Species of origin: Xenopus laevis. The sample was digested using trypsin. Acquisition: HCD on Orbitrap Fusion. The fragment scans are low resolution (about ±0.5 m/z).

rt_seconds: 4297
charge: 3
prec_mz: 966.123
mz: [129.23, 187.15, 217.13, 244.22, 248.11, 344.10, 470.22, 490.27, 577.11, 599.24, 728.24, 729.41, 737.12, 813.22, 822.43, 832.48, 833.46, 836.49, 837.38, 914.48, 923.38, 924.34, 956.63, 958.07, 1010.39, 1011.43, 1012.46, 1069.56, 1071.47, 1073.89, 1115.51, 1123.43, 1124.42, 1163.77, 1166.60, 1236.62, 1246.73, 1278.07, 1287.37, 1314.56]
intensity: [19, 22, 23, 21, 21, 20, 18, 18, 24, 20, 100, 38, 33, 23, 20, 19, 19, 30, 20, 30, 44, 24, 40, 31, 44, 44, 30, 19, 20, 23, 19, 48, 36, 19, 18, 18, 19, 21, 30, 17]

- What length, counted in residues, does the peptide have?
  26 residues.

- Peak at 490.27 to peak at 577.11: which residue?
  Delta = 86.84; match: serine (S) (residue mass 87.03).

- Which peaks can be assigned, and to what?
  y2 = 248.11, y4 = 490.27, y5 = 577.11, y7 = 836.49, y8 = 923.38, y9 = 1010.39, y10 = 1123.43, y11 = 1236.62, y24++ = 1314.56, b4 = 470.22, b5 = 599.24, b6 = 728.24, b8 = 956.63, b9 = 1071.47, b11 = 1287.37, b13++ = 737.12, y3-NH3 = 344.10, b6 isotope = 729.41, y7 isotope = 837.38, y8 isotope = 924.34, y10 isotope = 1124.42

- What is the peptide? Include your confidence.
  1. RIAEEEPMDTDQGSTLLSSMQSEITK (confidence 99%)

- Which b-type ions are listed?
  b4, b5, b6, b8, b9, b11 and b13.

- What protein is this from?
  Ubiquitin carboxyl-terminal hydrolase (XELAEV_18023581mg, A0A974HP78), residues 241 to 266.

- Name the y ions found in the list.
  y2, y4, y5, y7, y8, y9, y10, y11 and y24.